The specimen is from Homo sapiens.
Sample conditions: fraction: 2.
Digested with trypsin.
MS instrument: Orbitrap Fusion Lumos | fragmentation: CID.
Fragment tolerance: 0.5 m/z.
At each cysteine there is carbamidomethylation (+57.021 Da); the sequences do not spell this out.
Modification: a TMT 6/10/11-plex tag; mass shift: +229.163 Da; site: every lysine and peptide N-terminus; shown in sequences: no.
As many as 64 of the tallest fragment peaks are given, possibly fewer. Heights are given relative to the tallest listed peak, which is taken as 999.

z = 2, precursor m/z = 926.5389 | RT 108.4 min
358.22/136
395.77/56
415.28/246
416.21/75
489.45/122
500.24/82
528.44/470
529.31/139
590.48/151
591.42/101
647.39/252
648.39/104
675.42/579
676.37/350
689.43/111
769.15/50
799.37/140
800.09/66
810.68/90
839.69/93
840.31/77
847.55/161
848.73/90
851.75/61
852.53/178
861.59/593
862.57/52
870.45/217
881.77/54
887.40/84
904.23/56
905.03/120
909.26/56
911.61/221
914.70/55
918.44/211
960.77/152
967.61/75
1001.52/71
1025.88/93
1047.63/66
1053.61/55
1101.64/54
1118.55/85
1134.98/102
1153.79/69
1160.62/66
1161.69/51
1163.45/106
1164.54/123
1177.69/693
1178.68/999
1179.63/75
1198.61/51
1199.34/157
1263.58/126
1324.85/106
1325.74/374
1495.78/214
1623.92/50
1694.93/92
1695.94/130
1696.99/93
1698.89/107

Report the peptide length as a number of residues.
12 residues.

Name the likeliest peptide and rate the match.
QGLFPNNYVTKI (prob. 0.99)

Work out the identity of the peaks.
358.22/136 [b1]
395.77/56 [unknown]
415.28/246 [b2]
416.21/75 [b2 isotope]
489.45/122 [y2]
500.24/82 [a3]
528.44/470 [b3]
529.31/139 [b3 isotope]
590.48/151 [y3]
591.42/101 [unknown]
647.39/252 [a4]
648.39/104 [unknown]
675.42/579 [b4]
676.37/350 [unknown]
689.43/111 [y4]
769.15/50 [unknown]
799.37/140 [unknown]
800.09/66 [unknown]
810.68/90 [unknown]
839.69/93 [unknown]
840.31/77 [unknown]
847.55/161 [unknown]
848.73/90 [unknown]
851.75/61 [unknown]
852.53/178 [y5]
861.59/593 [unknown]
862.57/52 [unknown]
870.45/217 [unknown]
881.77/54 [unknown]
887.40/84 [unknown]
904.23/56 [unknown]
905.03/120 [unknown]
909.26/56 [unknown]
911.61/221 [unknown]
914.70/55 [unknown]
918.44/211 [unknown]
960.77/152 [unknown]
967.61/75 [unknown]
1001.52/71 [unknown]
1025.88/93 [unknown]
1047.63/66 [unknown]
1053.61/55 [unknown]
1101.64/54 [unknown]
1118.55/85 [unknown]
1134.98/102 [unknown]
1153.79/69 [unknown]
1160.62/66 [y8-NH3]
1161.69/51 [y8-NH3 isotope]
1163.45/106 [unknown]
1164.54/123 [unknown]
1177.69/693 [y8]
1178.68/999 [unknown]
1179.63/75 [unknown]
1198.61/51 [unknown]
1199.34/157 [unknown]
1263.58/126 [unknown]
1324.85/106 [y9]
1325.74/374 [unknown]
1495.78/214 [unknown]
1623.92/50 [unknown]
1694.93/92 [unknown]
1695.94/130 [unknown]
1696.99/93 [unknown]
1698.89/107 [unknown]

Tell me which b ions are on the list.
b1, b2, b3 and b4.

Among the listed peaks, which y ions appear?
y2, y3, y4, y5, y8 and y9.